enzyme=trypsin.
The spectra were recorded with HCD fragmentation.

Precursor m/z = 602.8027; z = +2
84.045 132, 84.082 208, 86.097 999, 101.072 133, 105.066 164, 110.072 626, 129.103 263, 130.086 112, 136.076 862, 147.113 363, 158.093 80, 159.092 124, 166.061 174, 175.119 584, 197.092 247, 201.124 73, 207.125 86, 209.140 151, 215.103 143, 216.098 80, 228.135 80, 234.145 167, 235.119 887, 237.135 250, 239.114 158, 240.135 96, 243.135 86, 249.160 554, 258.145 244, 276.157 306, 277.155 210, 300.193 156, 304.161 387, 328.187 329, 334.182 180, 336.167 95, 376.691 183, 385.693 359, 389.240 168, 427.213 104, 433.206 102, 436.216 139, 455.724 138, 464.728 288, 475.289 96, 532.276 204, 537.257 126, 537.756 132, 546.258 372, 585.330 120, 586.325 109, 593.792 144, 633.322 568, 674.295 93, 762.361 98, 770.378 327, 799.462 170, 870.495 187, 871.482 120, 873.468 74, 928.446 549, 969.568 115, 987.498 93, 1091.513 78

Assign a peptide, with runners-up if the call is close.
#1 LYGTHTVEER	99%

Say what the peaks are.
ion	m/z
y1	175.12
y2	304.16
y3	433.21
y4	532.28
y5	633.32
y6	770.38
y6++	385.69
y7++	436.22
y8	928.45
y8++	464.73
y9	1091.51
y9++	546.26
b2	277.16
y1-NH3	158.09
y6-H2O++	376.69
y7-H2O++	427.21
y8-H2O++	455.72
y9-H2O++	537.26
a2	249.16
prec-H2O++	593.79
int. TV	201.12
int. TH	239.11
imm. E-H2O	84.05
imm. L/I	86.10
imm. H	110.07
imm. Y	136.08
y9-H2O++ iso1	537.76

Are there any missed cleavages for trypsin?
There are none.